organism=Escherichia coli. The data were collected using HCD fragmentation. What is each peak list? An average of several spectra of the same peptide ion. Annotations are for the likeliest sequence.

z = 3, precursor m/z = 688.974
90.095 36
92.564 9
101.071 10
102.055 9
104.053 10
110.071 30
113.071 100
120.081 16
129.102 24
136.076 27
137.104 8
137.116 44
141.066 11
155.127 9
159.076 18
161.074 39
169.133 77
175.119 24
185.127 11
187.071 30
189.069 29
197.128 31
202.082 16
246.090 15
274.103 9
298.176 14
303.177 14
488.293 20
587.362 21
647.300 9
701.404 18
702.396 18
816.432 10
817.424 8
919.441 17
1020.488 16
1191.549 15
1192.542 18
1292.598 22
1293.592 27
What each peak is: 175.119 = y1+ +R | 303.177 = y2+ +Q | 919.441 = y7+ | 1020.488 = y8+ +T | 1192.542 = y10+ +GN[Deamidated] | 1293.592 = y11+ +T | 647.300 = y11++ | 189.069 = b2+ +GM | 246.090 = b3+ +G | 161.074 = a2+ | 274.103 = internal GES | 298.176 = internal PVT | 101.071 = immonium Q | 102.055 = immonium E | 104.053 = immonium M
Sequence: GMGESNPVTGN[Deamidated]TC[Carbamidomethyl]DNVKQR
Probability correct: 75%
Other contenders: GMGESN[Deamidated]PVTGNTC[Carbamidomethyl]DNVKQR (10%)
Same sequence; the site is what is uncertain.
Species: Escherichia coli